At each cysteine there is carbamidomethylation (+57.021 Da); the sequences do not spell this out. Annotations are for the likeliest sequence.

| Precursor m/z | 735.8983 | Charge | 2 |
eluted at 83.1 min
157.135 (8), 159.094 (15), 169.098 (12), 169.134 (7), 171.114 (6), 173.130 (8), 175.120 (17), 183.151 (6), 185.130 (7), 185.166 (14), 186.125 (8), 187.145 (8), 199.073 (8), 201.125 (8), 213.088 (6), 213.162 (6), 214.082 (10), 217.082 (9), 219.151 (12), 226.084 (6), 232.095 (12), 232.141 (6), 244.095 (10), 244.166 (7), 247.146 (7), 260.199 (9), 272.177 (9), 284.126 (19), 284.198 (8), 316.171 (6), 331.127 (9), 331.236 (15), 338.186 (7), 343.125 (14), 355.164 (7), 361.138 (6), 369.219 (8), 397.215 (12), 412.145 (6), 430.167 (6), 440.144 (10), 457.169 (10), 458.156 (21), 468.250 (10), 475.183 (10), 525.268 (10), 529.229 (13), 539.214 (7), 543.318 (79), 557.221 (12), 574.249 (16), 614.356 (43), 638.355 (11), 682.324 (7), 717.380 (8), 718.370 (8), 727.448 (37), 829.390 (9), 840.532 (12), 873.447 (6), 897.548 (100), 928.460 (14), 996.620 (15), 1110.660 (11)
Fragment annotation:
260.199: y2
331.236: y3
543.318: y5
614.356: y6
727.448: y7
840.532: y8
897.548: y9
996.620: y10
1110.660: y11
232.095: b3
361.138: b4
475.183: b5
574.249: b6
214.082: b3-H2O
343.125: b4-H2O
457.169: b5-H2O
458.156: b5-NH3
557.221: b6-NH3
157.135: internal IA-CO
169.098: internal AP
171.114: internal GI
185.130: internal IA
199.073: internal SE-H2O
213.088: internal PD
217.082: internal SE
226.084: internal EN-H2O
244.095: internal EN
284.126: internal APD
284.198: internal GII
331.127: internal SEN
355.164: internal APDA
Shortlist:
* SGSENVGIIAPDALK (0.99)
Elemental formula: C63H107N17O23
Calculated mass: 1469.7726 Da
Error: +6.4 ppm
Intensity explained: 65%
Bond coverage: 10 of 14
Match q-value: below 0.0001
Protein: Uncharacterized protein (A0A8R2DLR8)
Residues: 2226-2240

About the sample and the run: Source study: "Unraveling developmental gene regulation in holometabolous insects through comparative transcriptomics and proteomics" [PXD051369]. Sample species: Bombyx mori. Experimental condition: material: whole animal; time: egg, freshly laid (white); stage: egg. Proteins were subjected to digestion with trypsin. Run on Orbitrap Exploris 480, fragmented with HCD.